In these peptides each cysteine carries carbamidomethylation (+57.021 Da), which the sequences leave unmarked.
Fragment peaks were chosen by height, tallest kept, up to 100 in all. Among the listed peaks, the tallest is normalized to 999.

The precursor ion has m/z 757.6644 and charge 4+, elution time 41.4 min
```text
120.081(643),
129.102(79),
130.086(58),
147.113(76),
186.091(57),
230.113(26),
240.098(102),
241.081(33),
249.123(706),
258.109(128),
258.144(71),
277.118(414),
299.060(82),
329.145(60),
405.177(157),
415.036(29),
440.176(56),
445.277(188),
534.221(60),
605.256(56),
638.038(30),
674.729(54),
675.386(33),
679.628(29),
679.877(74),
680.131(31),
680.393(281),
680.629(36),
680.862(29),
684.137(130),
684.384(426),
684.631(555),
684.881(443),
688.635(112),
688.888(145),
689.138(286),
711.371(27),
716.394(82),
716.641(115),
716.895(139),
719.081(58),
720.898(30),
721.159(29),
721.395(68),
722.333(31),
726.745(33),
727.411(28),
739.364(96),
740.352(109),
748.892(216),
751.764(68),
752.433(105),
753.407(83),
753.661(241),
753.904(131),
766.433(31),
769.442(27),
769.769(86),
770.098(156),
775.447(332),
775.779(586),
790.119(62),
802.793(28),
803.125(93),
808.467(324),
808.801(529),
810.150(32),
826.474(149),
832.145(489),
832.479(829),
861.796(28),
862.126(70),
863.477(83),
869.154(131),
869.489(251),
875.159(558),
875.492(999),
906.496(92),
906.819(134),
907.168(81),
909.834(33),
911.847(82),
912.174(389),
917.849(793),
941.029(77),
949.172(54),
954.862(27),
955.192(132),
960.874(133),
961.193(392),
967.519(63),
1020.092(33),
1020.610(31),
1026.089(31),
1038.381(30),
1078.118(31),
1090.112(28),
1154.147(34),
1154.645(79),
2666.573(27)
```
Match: FEQEAVAVDSNLRVRELQRKVDGIQK - 90%
Theoretical neutral mass: 3026.6261 Da
Error: +0.8 ppm
Backbone bonds with an ion: 10 of 25
Order taken from the database: V8-D9, S10-D22, G23-Q25
Peak annotations: y1 +K (147.113), y4 +GIQ (445.277), y17²⁺ (1020.092), y17³⁺ (680.393), y19³⁺ +VD (751.764), y20³⁺ +A (775.447), y21³⁺ +V (808.467), y22³⁺ +A (832.145), y23³⁺ +E (875.159), y24³⁺ +Q (917.849), y24⁴⁺ (688.635), y25⁴⁺ +E (720.898), b2 +FE (277.118), b3 +Q (405.177), b4 +E (534.221), b5 +A (605.256), b22³⁺ (861.796), b25³⁺ +GIQ (961.193), y1-H2O (129.102), y1-NH3 (130.086), y2-NH3 (258.144), y20-NH3²⁺ (1154.147), a2 (249.123), parent-NH3⁴⁺ (753.407), int. QEA (329.145), immonium F (120.081), y24⁴⁺ 13C (688.888), y24⁴⁺ 13C2 (689.138), parent-NH3⁴⁺ 13C (753.661), y20³⁺ 13C (775.779), y21³⁺ 13C (808.801), y22³⁺ 13C (832.479), b22³⁺ 13C (862.126), y23³⁺ 13C (875.492), y20-NH3²⁺ 13C (1154.645)

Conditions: Taxonomy: Homo sapiens. Protein digestion was performed with trypsin. MS2 fragmentation method: HCD.